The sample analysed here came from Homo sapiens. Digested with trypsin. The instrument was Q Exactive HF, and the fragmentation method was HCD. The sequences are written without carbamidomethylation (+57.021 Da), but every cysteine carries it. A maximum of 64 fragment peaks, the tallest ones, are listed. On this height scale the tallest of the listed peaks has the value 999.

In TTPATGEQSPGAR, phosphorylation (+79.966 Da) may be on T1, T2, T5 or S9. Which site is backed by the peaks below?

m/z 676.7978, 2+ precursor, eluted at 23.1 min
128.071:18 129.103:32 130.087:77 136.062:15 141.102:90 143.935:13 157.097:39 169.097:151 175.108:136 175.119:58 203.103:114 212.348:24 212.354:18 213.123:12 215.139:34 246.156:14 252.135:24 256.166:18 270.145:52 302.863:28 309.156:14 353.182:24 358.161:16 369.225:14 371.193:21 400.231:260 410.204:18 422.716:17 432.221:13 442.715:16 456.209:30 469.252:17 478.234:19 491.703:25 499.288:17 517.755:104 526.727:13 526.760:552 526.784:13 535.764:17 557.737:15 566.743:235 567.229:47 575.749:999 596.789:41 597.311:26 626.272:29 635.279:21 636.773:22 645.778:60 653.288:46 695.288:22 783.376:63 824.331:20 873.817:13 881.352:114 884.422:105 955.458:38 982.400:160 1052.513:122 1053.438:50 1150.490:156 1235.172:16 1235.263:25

Modification at S9 explains y6 at 695.288, y7 at 824.331 and y8 at 881.352; modification at T5 does not. The assignment to S9 agrees with y11 2+ at 575.749, y9 at 982.400 and y11 at 1150.490, while the assignment to T2 does not. The signal assigned to y11 2+ at 575.749, y9 at 982.400 and y11 at 1150.490 is compatible with S9 and not with T1. Assigned site S9: TTPATGEQS[Phospho]PGAR.

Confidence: 0.99
Peak identities: 175.119 is y1, 246.156 is y2, 400.231 is y4, 567.229 is y5, 695.288 is y6, 824.331 is y7, 881.352 is y8, 982.400 is y9, 491.703 is y9 2+, 1053.438 is y10, 1150.490 is y11, 575.749 is y11 2+, 626.272 is y12 2+, 203.103 is b2, 371.193 is b4, 469.252 is y5-H3PO4, 597.311 is y6-H3PO4, 783.376 is y8-H3PO4, 884.422 is y9-H3PO4, 442.715 is y9-H3PO4 2+, 955.458 is y10-H3PO4, 478.234 is y10-H3PO4 2+, 1052.513 is y11-H3PO4, 526.760 is y11-H3PO4 2+, 566.743 is y11-H2O 2+, 353.182 is b4-H2O, 175.108 is a2, 141.102 is PA-CO internal, 169.097 is PA internal, 252.135 is TPA-H2O internal, 270.145 is TPA internal, 456.209 is PATGE internal